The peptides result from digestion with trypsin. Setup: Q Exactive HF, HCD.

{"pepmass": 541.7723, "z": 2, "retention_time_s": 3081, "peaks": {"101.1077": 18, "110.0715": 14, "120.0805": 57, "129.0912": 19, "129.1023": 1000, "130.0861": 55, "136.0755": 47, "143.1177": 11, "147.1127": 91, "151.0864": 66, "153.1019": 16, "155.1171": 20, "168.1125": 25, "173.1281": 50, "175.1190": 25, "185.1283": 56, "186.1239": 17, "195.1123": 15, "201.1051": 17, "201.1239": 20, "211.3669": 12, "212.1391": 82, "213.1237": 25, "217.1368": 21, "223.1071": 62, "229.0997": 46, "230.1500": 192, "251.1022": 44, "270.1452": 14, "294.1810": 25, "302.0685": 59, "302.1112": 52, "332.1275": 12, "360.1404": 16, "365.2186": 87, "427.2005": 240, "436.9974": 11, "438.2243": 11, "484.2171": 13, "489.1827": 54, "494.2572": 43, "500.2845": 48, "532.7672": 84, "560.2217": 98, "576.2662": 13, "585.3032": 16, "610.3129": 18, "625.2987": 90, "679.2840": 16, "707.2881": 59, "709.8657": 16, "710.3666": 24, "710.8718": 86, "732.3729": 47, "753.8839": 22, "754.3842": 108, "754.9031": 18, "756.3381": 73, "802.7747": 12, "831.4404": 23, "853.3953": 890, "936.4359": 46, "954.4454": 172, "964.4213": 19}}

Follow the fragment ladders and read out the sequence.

With m/z 541.7723 and charge 2+, the precursor has a neutral mass of 1081.530 Da.

y ions: C-terminus first, starting mass water plus a proton (19.018):
y1 147.1127: +128.0949 = K
y2 294.1810: +147.0683 = F
y3 365.2186: +71.0376 = A
y4 494.2572: +129.0386 = E
y5 625.2987: +131.0415 = M
y6 756.3381: +131.0394 = M
y7 853.3953: +97.0572 = P
y8 954.4454: +101.0501 = T
Step from the last y ion to MH+: 128.09 = K

b ladder from the N-terminus, baseline proton = 1.007:
b2 230.1500: +229.1427 = possibly K + T (order not shown)
b ion 936.4359: +706.2859 = an unread stretch
Between the last b ion and the whole peptide (MH+ - H2O): 128.09 = K

It matches KTPMMEAFK, which is 1081.530 Da by calculation.

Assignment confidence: 99%
Ion assignments: y1 147.1127, y2 294.1810, y3 365.2186, y4 494.2572, y5 625.2987, y6 756.3381, y7 853.3953, y7++ 427.2005, y8 954.4454, b2 230.1500, b8 936.4359, y1-H2O 129.1023, y1-NH3 130.0861, b2-H2O 212.1391, b2-NH3 213.1237, a1 101.1077, precursor-H2O++ 532.7672, int. PM-CO 201.1051, int. PM 229.0997, int. MEA 332.1275, int. PMM 360.1404, int. PMME 489.1827, int. PMMEA 560.2217, int. PMMEAF 707.2881, immonium F 120.0805